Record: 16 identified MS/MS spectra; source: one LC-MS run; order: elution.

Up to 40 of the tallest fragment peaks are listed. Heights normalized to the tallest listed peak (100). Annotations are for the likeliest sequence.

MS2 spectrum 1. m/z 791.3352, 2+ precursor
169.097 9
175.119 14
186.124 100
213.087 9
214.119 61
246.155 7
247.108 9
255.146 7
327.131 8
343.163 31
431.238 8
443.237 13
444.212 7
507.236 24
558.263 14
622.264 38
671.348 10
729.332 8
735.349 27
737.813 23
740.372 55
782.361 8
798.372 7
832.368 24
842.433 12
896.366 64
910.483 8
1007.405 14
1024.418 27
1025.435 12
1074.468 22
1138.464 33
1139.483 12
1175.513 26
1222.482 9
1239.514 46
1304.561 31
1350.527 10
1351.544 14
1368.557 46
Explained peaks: 175.119 is y1 | 246.155 is y2 | 507.236 is y4 | 622.264 is y5 | 735.349 is y6 | 896.366 is y7 | 1024.418 is y8 | 1138.464 is y9 | 1239.514 is y10 | 1368.557 is y11 | 214.119 is b2 | 343.163 is b3 | 444.212 is b4 | 443.237 is y4-64 | 558.263 is y5-64 | 671.348 is y6-64 | 832.368 is y7-64 | 1007.405 is y8-17 | 1074.468 is y9-64 | 1175.513 is y10-64 | 1222.482 is y10-17 | 1304.561 is y11-64 | 1351.544 is y11-17 | 186.124 is a2 | 1025.435 is y8+i | 1139.483 is y9+i
Possible peptides:
- NVETNQC[+58.0055]LDNM[+15.9949]AR: fairly high, 90%
Observed mass: 1580.656 Da

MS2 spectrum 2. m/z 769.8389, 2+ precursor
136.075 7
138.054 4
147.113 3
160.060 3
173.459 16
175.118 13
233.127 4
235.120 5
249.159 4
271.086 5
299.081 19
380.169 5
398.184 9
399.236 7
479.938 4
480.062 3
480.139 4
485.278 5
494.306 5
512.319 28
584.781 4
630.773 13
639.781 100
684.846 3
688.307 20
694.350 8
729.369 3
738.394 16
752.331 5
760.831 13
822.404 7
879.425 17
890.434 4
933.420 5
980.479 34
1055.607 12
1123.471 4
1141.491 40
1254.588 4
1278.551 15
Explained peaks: 175.118 is y1 | 694.350 is y6 | 822.404 is y8 | 879.425 is y9 | 980.479 is y10 | 1141.491 is y11 | 1278.551 is y12 | 639.781 is y12(2+) | 688.307 is y13(2+) | 398.184 is b3 | 1123.471 is y11-18 | 630.773 is y12-18(2+) | 380.169 is b3-18 | 233.127 is a2 | 760.831 is parent-18(2+) | 235.120 is PH internal | 271.086 is HC[+58.0055]-28 internal | 299.081 is HC[+58.0055] internal | 136.075 is imm(Y)
Possible peptides:
- YPHC[+58.0055]TGGAAGYIDR: fairly high, 90%
Observed mass: 1537.663 Da

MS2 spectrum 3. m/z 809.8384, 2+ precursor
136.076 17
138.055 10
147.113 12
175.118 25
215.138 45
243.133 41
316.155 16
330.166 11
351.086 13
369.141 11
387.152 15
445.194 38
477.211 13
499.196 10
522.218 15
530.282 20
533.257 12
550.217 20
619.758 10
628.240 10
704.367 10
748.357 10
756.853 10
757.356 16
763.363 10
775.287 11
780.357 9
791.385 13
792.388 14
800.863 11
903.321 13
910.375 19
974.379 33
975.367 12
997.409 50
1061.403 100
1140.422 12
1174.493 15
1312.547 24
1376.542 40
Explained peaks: 175.118 is y1 | 499.196 is y3 | 628.240 is y4 | 775.287 is y5 | 903.321 is y6 | 974.379 is y7 | 1061.403 is y8 | 1174.493 is y9 | 1376.542 is y11 | 243.133 is b2 | 330.166 is b3 | 445.194 is b4 | 910.375 is y7-64 | 997.409 is y8-64 | 1312.547 is y11-64 | 215.138 is a2 | 316.155 is SDI internal | 136.076 is imm(Y) | 975.367 is y7+i
Possible peptides:
- LESDISAQM[+15.9949]EYC[+58.0055]R: fairly high, 90%
Observed mass: 1617.662 Da

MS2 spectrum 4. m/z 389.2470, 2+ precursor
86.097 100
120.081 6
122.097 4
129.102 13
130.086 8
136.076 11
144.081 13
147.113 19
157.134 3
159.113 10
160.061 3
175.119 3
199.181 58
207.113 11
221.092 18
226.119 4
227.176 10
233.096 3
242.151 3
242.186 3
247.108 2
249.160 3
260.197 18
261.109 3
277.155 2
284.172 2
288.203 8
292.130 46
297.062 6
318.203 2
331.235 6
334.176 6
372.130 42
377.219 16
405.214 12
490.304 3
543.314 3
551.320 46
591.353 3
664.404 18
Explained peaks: 147.113 is y1 | 260.197 is y2 | 331.235 is y3 | 551.320 is y5 | 664.404 is y6 | 227.176 is b2 | 129.102 is y1-18 | 130.086 is y1-17 | 242.186 is y2-18 | 199.181 is a2 | 221.092 is YG internal | 242.151 is GAI internal | 249.160 is LY-28 internal | 277.155 is LY internal | 292.130 is YGA internal | 334.176 is LYG internal | 405.214 is LYGA internal | 86.097 is imm(L/I) | 136.076 is imm(Y)
Possible peptides:
- LLYGAIK: high, 99%
Mods: none | Theoretical neutral mass: 776.4796 Da | Error: -0.2 ppm | Explained intensity: 73% | Cleavages seen: 5 of 6 | Observed mass: 776.479 Da

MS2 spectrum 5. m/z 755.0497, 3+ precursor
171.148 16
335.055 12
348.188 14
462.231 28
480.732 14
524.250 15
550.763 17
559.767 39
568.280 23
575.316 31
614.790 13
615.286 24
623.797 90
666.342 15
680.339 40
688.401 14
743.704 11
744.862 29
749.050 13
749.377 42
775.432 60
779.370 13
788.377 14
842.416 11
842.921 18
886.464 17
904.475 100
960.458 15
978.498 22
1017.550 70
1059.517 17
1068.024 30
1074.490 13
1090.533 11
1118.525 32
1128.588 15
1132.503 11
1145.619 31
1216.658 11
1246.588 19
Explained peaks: 348.188 is y3 | 462.231 is y4 | 575.316 is y5 | 688.401 is y6 | 775.432 is y7 | 904.475 is y8 | 1017.550 is y9 | 1145.619 is y10 | 1216.658 is y11 | 1068.024 is y19(2+) | 960.458 is b8 | 480.732 is b8(2+) | 524.250 is b9(2+) | 1118.525 is b10 | 559.767 is b10(2+) | 1246.588 is b11 | 623.797 is b11(2+) | 680.339 is b12(2+) | 744.862 is b13(2+) | 788.377 is b14(2+) | 886.464 is y8-18 | 1128.588 is y10-17 | 1059.517 is y19-17(2+) | 550.763 is b10-18(2+) | 614.790 is b11-18(2+) | 615.286 is b11-17(2+) | 779.370 is b14-18(2+) | 1090.533 is a10 | 749.050 is parent-18(3+) | 749.377 is parent-17(3+)
Possible peptides:
- KTC[+58.0055]RPSTQSAQIESLLNSNK: fairly high, 90%
Observed mass: 2262.127 Da

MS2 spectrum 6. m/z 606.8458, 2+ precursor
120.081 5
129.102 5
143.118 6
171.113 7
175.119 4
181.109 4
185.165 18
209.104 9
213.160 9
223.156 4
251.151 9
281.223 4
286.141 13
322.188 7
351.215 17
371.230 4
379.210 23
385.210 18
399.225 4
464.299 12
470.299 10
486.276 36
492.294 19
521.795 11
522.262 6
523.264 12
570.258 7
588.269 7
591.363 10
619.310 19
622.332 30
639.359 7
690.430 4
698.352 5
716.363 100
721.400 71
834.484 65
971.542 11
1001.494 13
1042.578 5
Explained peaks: 175.119 is y1 | 322.188 is y2 | 523.264 is y4 | 622.332 is y5 | 721.400 is y6 | 834.484 is y7 | 971.542 is y8 | 486.276 is y8(2+) | 1042.578 is y9 | 521.795 is y9(2+) | 171.113 is b2 | 379.210 is b4 | 492.294 is b5 | 591.363 is b6 | 690.430 is b7 | 143.118 is a2 | 351.215 is a4 | 464.299 is a5 | 181.109 is AH-28 internal | 185.165 is LV-28 internal | 209.104 is AH internal | 213.160 is LV internal | 223.156 is HL-28 internal | 251.151 is HL internal | 120.081 is imm(F)
Possible peptides:
- GLAHLVVSNFR: high, 99%
Mods: none | Theoretical neutral mass: 1211.6775 Da | Error: -0.4 ppm | Explained intensity: 65% | Cleavages seen: 8 of 10 | Observed mass: 1211.677 Da

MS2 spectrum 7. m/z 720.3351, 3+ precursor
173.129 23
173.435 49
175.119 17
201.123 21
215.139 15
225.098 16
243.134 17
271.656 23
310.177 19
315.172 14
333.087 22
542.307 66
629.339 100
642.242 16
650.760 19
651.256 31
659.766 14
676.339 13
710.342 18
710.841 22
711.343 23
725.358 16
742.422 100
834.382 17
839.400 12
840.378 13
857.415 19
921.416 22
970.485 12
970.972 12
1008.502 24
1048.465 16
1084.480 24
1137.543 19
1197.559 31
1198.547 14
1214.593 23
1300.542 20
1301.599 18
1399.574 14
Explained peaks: 175.119 is y1 | 542.307 is y5 | 271.656 is y5(2+) | 629.339 is y6 | 315.172 is y6(2+) | 742.422 is y7 | 676.339 is y13(2+) | 857.415 is y16(2+) | 970.972 is y18(2+) | 333.087 is b3 | 659.766 is b12(2+) | 650.760 is b12-18(2+) | 651.256 is b12-17(2+) | 1399.574 is b13-18 | 173.129 is IS-28 internal | 201.123 is IS internal
Possible peptides:
- C[+58.0055]GNLNFTHDGNSVISPVGNR: fairly high, 90%
Observed mass: 2157.983 Da

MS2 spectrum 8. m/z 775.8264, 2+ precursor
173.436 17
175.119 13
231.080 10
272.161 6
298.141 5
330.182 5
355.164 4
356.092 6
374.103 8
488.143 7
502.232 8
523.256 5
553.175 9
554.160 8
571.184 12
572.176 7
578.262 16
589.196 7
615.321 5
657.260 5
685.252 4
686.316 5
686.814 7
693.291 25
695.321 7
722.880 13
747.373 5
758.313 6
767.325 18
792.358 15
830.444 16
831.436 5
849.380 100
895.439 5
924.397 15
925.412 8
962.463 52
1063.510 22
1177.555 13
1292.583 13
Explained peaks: 175.119 is y1 | 578.262 is y4 | 693.291 is y5 | 792.358 is y6 | 849.380 is y7 | 962.463 is y8 | 1063.510 is y9 | 1177.555 is y10 | 1292.583 is y11 | 695.321 is y12(2+) | 374.103 is b3 | 488.143 is b4 | 589.196 is b5 | 523.256 is y9-18(2+) | 686.316 is y12-18(2+) | 686.814 is y12-17(2+) | 356.092 is b3-18 | 571.184 is b5-18 | 685.252 is b6-17 | 231.080 is a2 | 272.161 is TLG internal
Possible peptides:
- C[+58.0055]PDNTLGVDC[+58.0055]IER: fairly high, 90%
Observed mass: 1549.638 Da

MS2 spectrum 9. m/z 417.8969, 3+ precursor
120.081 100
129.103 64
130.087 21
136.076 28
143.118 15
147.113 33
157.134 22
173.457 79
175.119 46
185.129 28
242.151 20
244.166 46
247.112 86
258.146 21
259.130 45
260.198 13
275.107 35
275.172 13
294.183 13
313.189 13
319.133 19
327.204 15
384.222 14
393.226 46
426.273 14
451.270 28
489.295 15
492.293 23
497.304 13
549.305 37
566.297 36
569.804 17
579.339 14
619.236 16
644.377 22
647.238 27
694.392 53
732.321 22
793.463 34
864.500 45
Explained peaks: 175.119 is y1 | 451.270 is y3 | 566.297 is y4 | 694.392 is y5 | 793.463 is y6 | 864.500 is y7 | 489.295 is y8(2+) | 569.804 is y9(2+) | 275.107 is b2 | 247.112 is a2 | 136.076 is imm(Y)
Possible peptides:
- LC[+58.0055]LAVKDYIR: fairly high, 90%
Observed mass: 1250.669 Da

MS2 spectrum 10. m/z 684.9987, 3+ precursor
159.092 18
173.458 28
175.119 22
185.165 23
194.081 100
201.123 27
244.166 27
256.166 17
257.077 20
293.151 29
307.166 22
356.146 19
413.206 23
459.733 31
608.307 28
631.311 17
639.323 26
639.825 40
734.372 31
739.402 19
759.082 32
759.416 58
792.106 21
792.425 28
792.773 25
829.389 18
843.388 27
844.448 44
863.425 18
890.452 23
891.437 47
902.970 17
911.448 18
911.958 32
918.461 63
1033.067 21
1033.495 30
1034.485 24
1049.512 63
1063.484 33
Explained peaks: 175.119 is y1 | 891.437 is y7 | 201.123 is b2 | 829.389 is b7 | 1063.484 is b9
Possible peptides:
- VTVDHNYYAVC[+58.0055]QNLLSR: fairly high, 90%
Observed mass: 2051.974 Da

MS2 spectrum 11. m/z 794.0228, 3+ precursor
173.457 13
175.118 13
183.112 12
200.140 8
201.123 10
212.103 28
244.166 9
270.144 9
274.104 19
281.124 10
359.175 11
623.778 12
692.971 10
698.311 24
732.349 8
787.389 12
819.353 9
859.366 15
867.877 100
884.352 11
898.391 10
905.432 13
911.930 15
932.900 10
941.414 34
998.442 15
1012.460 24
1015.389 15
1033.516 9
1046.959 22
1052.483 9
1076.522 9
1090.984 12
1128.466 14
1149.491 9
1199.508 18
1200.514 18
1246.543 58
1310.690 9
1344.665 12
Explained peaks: 175.118 is y1 | 898.391 is y6 | 1149.491 is y8 | 1246.543 is y9 | 623.778 is y9(2+) | 819.353 is y12(2+) | 867.877 is y13(2+) | 941.414 is y14(2+) | 998.442 is y15(2+) | 1046.959 is y16(2+) | 698.311 is y16(3+) | 201.123 is b2 | 859.366 is y13-17(2+) | 932.900 is y14-17(2+) | 183.112 is b2-18 | 270.144 is b3-18 | 212.103 is PN internal | 359.175 is PNF internal
Possible peptides:
- LSSPNFPNNYPHNWNC[+58.0055]VYR: fairly high, 90%
Observed mass: 2379.047 Da

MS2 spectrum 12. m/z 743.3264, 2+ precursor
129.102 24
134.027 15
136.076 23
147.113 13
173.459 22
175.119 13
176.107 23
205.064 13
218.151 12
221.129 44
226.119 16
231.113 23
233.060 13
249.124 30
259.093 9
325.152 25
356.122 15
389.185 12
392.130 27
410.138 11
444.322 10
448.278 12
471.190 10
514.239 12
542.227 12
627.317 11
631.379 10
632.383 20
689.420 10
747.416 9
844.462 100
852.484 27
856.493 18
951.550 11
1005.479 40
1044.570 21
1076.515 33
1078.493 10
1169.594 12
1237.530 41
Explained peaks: 147.113 is y1 | 218.151 is y2 | 444.322 is y4 | 632.383 is y6 | 747.416 is y7 | 844.462 is y8 | 1005.479 is y9 | 1076.515 is y10 | 1237.530 is y11 | 249.124 is b2 | 410.138 is b3 | 129.102 is y1-18 | 231.113 is b2-18 | 392.130 is b3-18 | 221.129 is a2 | 205.064 is C[+58.0055]A-28 internal | 233.060 is C[+58.0055]A internal | 514.239 is PDGML internal | 627.317 is PDGMLL internal
Possible peptides:
- FTC[+58.0055]AC[+58.0055]PDGMLLAK: fairly high, 90%
Observed mass: 1484.638 Da

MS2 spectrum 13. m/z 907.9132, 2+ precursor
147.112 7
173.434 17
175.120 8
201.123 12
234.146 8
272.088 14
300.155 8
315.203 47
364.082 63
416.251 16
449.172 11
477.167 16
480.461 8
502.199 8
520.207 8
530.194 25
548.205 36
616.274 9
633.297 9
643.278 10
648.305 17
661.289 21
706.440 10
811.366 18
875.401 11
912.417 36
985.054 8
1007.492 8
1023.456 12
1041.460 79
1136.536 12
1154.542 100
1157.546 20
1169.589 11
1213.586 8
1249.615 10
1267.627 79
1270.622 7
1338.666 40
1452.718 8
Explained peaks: 147.112 is y1 | 315.203 is y3 | 416.251 is y4 | 648.305 is y6 | 811.366 is y7 | 912.417 is y8 | 1041.460 is y9 | 1154.542 is y10 | 1267.627 is y11 | 1338.666 is y12 | 364.082 is b3 | 477.167 is b4 | 548.205 is b5 | 661.289 is b6 | 201.123 is y2-17 | 1023.456 is y9-18 | 1136.536 is y10-18 | 1249.615 is y11-18 | 530.194 is b5-18 | 643.278 is b6-18 | 449.172 is a4 | 520.207 is a5 | 633.297 is a6 | 300.155 is DLA internal
Possible peptides:
- SC[+58.0055]DLALLETYC[+58.0055]ATPAK: fairly high, 90%
Observed mass: 1813.812 Da

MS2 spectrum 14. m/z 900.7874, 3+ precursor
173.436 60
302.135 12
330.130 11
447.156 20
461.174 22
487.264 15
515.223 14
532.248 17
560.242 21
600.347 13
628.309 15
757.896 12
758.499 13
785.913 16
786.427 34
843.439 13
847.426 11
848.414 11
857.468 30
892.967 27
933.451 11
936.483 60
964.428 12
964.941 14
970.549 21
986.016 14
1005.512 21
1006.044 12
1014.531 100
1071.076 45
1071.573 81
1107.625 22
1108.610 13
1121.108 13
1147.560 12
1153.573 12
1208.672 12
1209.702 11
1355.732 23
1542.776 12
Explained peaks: 487.264 is y4 | 600.347 is y5 | 786.427 is y6 | 857.468 is y7 | 970.549 is y8 | 1107.625 is y9 | 1208.672 is y10 | 1355.732 is y11 | 785.913 is y13(2+) | 843.439 is y14(2+) | 892.967 is y15(2+) | 936.483 is y16(2+) | 986.016 is y17(2+) | 1014.531 is y18(2+) | 1071.076 is y19(2+) | 461.174 is b4 | 560.242 is b5 | 1005.512 is y18-18(2+) | 532.248 is a5 | 302.135 is SVD internal | 447.156 is GC[+58.0055]EV internal | 1071.573 is y19(2+)+i | 1108.610 is y9+i
Possible peptides:
- LGC[+58.0055]EVLGVSVDSQFTHLAWINTPR: fairly high, 90%
Observed mass: 2699.340 Da

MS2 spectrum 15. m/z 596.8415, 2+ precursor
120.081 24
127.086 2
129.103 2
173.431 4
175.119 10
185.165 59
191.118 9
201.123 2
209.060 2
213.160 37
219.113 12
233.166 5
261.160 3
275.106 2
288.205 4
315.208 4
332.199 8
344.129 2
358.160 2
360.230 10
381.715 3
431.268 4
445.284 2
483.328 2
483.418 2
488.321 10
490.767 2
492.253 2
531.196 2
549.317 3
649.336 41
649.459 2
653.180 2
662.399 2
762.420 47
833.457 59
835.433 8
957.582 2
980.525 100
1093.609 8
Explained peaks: 175.119 is y1 | 288.205 is y2 | 488.321 is y4 | 649.336 is y5 | 762.420 is y6 | 381.715 is y6(2+) | 833.457 is y7 | 980.525 is y8 | 490.767 is y8(2+) | 1093.609 is y9 | 213.160 is b2 | 360.230 is b3 | 431.268 is b4 | 185.165 is a2 | 191.118 is FA-28 internal | 201.123 is SL internal | 219.113 is FA internal | 233.166 is LF-28 internal | 261.160 is LF internal | 275.106 is LC[+58.0055] internal | 332.199 is LFA internal | 445.284 is LFAL internal | 120.081 is imm(F)
Possible peptides:
- VLFALC[+58.0055]SLLR: fairly high, 90%
Observed mass: 1191.668 Da

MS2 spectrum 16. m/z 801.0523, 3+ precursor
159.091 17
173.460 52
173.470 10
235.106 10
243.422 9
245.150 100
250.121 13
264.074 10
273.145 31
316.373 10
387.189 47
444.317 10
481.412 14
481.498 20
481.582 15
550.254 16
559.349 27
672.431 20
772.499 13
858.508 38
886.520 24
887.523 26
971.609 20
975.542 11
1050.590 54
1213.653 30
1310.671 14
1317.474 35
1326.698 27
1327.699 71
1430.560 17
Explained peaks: 559.349 is y5 | 672.431 is y6 | 858.508 is y7 | 971.609 is y8 | 1317.474 is b11 | 1430.560 is b12 | 159.091 is imm(W)
Possible peptides:
- LDSNALHC[+58.0055]DC[+58.0055]EILWLADLLK: fairly high, 90%
Observed mass: 2400.135 Da

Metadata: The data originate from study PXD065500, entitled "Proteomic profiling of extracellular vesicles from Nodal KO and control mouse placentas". The sample under study is from Mus musculus. EVs from digested placenta isolated by size exclusion chromatography; proteins stacked in SDS-PAGE gel band, reduced, alkylated, trypsin digested; nanoLC EASY-Spray C18, 3 h gradient, Orbitrap Fusion, HCD. Experimental condition: material: placental extracellular vesicles; time: embryonic day 10.5; extract: size exclusion chromatography EVs, gel band. Proteolytic enzyme: trypsin. The peptides were measured on Orbitrap Fusion.